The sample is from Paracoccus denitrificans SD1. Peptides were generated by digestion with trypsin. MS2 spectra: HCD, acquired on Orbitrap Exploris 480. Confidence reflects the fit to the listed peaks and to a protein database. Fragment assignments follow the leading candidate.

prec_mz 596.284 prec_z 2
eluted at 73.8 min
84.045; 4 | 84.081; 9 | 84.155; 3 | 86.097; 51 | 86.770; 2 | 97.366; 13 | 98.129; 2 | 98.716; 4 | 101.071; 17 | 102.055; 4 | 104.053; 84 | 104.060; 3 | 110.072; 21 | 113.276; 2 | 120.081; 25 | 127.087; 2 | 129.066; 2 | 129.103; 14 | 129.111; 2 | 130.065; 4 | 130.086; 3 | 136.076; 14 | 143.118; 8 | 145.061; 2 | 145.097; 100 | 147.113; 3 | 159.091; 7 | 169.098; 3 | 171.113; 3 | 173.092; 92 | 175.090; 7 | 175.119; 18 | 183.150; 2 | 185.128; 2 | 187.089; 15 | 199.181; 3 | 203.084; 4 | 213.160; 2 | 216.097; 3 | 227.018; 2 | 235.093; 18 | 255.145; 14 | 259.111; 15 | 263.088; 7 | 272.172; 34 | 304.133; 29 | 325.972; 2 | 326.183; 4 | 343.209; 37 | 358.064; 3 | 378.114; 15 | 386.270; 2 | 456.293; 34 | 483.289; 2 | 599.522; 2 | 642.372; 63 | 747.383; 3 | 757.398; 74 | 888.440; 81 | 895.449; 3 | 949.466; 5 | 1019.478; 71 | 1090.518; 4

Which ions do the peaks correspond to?
y1+ = 175.119, y2+ = 272.172, y3+ = 343.209, y4+ = 456.293, y5+ = 642.372, y6+ = 757.398, y7+ = 888.440, y8+ = 1019.478, y9+ = 1090.518, b2+ = 173.092, b3+ = 304.133, y2-NH3+ = 255.145, y3-NH3+ = 326.183, a2+ = 145.097, internal AP = 169.098, internal AM-CO = 175.090, internal LA = 185.128, internal AM = 203.084, internal MM-CO = 235.093, internal MM = 263.088, internal MMD = 378.114, immonium L/I = 86.097, immonium M = 104.053, immonium W = 159.091

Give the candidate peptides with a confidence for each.
TAMMDWLAPR (prob. 99%)

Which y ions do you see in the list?
y1, y2, y3, y4, y5, y6, y7, y8 and y9.

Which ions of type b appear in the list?
b2 and b3.

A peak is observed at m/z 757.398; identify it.
The ion y6+ accounts for m/z 757.398: the last 6 residues (DWLAPR), charge 1+.